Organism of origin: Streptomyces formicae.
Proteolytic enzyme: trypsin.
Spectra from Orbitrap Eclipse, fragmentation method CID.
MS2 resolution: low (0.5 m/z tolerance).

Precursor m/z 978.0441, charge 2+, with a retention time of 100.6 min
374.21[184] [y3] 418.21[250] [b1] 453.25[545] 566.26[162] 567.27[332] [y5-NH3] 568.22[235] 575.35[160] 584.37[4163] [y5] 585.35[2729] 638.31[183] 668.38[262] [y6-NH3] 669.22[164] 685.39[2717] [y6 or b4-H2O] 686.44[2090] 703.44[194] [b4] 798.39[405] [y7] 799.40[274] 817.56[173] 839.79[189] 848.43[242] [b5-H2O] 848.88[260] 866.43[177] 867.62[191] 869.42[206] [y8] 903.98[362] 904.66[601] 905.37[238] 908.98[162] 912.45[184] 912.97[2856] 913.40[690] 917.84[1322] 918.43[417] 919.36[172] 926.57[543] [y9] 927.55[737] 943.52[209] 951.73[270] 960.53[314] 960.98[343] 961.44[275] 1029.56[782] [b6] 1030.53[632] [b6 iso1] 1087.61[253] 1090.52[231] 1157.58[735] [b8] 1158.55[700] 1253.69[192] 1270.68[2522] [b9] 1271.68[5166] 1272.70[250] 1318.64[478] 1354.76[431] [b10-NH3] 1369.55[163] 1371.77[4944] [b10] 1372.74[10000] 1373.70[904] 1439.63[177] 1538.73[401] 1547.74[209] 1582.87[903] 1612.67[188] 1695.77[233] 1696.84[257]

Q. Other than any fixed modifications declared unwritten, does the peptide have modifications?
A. Yes, the peptide bears a TMTpro tag on the N-terminus.

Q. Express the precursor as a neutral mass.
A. Taking the proton mass 1.00728 off the m/z and then multiplying by 2 gives 1954.074 Da.

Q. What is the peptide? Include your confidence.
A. [+304.2071]-IVADYYGALTPINQL
Assignment confidence: firm, 99%
Other contenders: none in contention

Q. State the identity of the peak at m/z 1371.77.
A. m/z 1371.77 is identified as b10, representing the first 10 residues (IVADYYGALT), charge 1+.

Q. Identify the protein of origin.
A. Ribosome-recycling factor (frr, A0A291QH91), residues 40 to 54.